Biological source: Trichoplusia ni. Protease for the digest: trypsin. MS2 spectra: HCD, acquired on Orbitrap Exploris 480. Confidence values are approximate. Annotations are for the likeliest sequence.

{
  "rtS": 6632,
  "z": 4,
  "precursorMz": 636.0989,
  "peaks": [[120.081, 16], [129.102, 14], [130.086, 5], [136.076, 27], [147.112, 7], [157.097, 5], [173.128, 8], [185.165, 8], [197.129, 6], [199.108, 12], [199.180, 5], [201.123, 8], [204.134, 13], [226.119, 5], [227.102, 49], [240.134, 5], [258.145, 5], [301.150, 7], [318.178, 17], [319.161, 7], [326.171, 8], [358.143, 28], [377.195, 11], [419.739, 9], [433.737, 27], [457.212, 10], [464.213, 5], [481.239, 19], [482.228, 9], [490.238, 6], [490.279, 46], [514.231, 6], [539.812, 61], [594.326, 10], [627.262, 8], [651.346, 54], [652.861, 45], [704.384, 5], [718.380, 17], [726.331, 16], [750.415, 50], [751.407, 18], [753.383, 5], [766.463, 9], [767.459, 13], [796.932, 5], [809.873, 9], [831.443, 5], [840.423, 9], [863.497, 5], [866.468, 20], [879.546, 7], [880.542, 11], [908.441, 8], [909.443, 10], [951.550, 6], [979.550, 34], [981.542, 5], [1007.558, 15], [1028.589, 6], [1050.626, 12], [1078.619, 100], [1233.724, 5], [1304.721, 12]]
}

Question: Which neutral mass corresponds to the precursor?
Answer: Neutral mass = 4 × (m/z − 1.00728) = 2540.366 Da.

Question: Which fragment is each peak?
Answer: 129.10 is y1-H2O; 130.09 is y1-NH3; 136.08 is imm Y; 147.11 is y1; 157.10 is VG internal; 173.13 is SI-CO internal; 197.13 is VP internal; 199.11 is PE-CO internal; 201.12 is SI internal; 204.13 is y2; 227.10 is PE internal; 240.13 is GSI-H2O internal; 258.15 is GSI internal; 301.15 is y3-NH3; 318.18 is y3; 326.17 is VPE internal; 358.14 is PEM internal; 377.20 is b6++; 433.74 is b7++; 457.21 is VPEM internal; 464.21 is y4-NH3; 481.24 is y4; 490.28 is b8++; 514.23 is PEMVG internal; 539.81 is b9++; 594.33 is y5; 651.35 is y6; 652.86 is b11++; 718.38 is b12++; 750.42 is y7; 753.38 is b6; 863.50 is y8; 866.47 is b7; 951.55 is a8; 979.55 is b8; 1007.56 is y10; 1050.63 is a9; 1078.62 is b9; 1304.72 is b11

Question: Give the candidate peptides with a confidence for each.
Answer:
1) THLRNMIIVPEMVGSIVGIYNGK	99%

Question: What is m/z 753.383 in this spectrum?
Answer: The ion b6 gives the peak at m/z 753.383; it corresponds to the first 6 residues (THLRNM), charge 1+.

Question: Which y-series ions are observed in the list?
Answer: y1, y2, y3, y4, y5, y6, y7, y8 and y10.

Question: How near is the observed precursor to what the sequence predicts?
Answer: The expected m/z is 636.0975, making the error +2.3 ppm.

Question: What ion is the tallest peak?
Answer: The peak at m/z 1078.619 is the ion b9, which here means the first 9 residues (THLRNMIIV), charge 1+.